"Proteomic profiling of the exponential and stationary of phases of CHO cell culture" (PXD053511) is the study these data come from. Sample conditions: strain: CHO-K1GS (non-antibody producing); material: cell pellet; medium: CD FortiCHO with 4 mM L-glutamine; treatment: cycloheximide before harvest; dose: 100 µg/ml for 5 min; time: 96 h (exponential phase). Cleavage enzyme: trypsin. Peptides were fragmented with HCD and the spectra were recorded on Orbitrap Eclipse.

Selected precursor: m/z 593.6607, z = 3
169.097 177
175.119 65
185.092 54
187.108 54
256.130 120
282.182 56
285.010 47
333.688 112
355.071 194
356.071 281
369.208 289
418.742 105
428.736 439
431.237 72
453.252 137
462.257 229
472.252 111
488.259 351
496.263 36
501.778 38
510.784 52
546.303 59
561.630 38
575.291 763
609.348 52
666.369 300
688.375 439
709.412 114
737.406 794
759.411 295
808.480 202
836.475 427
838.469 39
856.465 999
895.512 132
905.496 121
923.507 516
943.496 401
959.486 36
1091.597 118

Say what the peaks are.
mz,ion
169.097,int PA
175.119,y1
185.092,int SP
187.108,int VS
256.130,int SPA
282.182,int PAL
333.688,b8²⁺
369.208,b9²⁺
418.742,b10²⁺
428.736,y9²⁺
431.237,y4
453.252,b11-H2O²⁺
462.257,b11²⁺
472.252,y10²⁺
488.259,y5
496.263,b6
501.778,b12-H2O²⁺
510.784,b12²⁺
546.303,b13²⁺
575.291,y6
609.348,b7
666.369,b8
688.375,y7
709.412,a9
737.406,b9
759.411,y8
808.480,a10
836.475,b10
856.465,y9
895.512,a11
905.496,b11-H2O
923.507,b11
943.496,y10
1091.597,b13

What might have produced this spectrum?
1) RPAGGGLGAVSPALSGGQAR | 99%

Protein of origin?
Ras-related protein Rab-12 (A0A8C2LNY1), residues 60 to 79; the same sequence is also encoded elsewhere (other genes: 1).

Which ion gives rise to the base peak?
The ion y9 accounts for m/z 856.465: the last 9 residues (PALSGGQAR), charge 1+.